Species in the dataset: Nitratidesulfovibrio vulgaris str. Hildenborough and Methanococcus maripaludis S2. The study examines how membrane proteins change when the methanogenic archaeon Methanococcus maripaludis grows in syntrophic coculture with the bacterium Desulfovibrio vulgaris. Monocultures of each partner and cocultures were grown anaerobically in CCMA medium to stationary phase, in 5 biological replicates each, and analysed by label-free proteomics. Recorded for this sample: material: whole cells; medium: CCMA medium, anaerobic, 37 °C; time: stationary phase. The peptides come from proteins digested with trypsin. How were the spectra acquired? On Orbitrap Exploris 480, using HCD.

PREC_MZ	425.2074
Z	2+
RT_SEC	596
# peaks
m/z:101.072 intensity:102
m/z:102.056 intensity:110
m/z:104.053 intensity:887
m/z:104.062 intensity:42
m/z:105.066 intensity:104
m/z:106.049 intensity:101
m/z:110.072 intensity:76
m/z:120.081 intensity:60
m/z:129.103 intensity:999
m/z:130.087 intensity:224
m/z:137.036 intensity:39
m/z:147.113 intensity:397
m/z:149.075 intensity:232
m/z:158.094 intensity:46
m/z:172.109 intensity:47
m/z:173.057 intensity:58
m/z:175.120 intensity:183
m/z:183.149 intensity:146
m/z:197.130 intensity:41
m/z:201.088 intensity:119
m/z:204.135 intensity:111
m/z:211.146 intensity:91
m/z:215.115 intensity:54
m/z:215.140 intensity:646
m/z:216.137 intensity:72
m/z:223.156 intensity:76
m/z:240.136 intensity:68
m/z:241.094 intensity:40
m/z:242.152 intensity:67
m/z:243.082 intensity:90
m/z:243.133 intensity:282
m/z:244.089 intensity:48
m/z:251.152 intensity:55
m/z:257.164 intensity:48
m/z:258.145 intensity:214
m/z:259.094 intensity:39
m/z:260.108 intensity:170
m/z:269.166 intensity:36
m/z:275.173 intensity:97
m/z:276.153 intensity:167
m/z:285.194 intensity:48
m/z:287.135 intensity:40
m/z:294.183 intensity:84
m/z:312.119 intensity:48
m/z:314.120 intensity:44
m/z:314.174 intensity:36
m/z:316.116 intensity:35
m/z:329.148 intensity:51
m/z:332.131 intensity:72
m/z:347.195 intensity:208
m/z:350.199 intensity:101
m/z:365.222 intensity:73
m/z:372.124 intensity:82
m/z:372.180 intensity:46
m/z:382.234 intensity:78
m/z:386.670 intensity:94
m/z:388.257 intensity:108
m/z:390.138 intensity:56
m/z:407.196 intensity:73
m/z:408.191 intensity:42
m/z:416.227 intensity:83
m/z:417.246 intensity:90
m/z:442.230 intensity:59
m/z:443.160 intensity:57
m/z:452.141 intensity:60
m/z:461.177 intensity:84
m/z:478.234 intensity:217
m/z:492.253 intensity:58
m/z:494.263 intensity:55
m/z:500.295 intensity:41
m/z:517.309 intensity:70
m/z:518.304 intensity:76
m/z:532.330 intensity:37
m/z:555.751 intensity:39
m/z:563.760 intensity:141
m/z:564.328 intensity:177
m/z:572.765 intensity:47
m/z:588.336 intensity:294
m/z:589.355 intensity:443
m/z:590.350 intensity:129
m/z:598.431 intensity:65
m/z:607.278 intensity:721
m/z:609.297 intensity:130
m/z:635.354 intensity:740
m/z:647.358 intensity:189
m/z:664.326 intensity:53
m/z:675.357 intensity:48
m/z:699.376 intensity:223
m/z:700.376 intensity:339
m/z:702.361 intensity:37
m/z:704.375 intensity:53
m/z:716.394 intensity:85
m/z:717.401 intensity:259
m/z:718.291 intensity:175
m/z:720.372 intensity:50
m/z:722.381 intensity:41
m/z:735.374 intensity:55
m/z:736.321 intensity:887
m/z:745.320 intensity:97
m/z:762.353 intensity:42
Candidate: LEEMAEK, 0.99
Molecular formula: C35H60N8O14S | Error: +6.2 ppm | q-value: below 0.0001 | Organism: Nitratidesulfovibrio vulgaris | Measured neutral mass: 848.400 Da
Peaks accounted for:
| m/z | ion |
|---|---|
| 147.113 | y1 |
| 276.153 | y2 |
| 347.195 | y3 |
| 478.234 | y4 |
| 607.278 | y5 |
| 736.321 | y6 |
| 243.133 | b2 |
| 372.180 | b3 |
| 129.103 | y1-H2O |
| 130.087 | y1-NH3 |
| 258.145 | y2-H2O |
| 215.140 | a2 |
| 314.120 | int EMA-H2O |
| 332.131 | int EMA |
| 372.124 | int EEM-H2O |
| 390.138 | int EEM |
| 102.056 | imm(E) |
| 104.053 | imm(M) |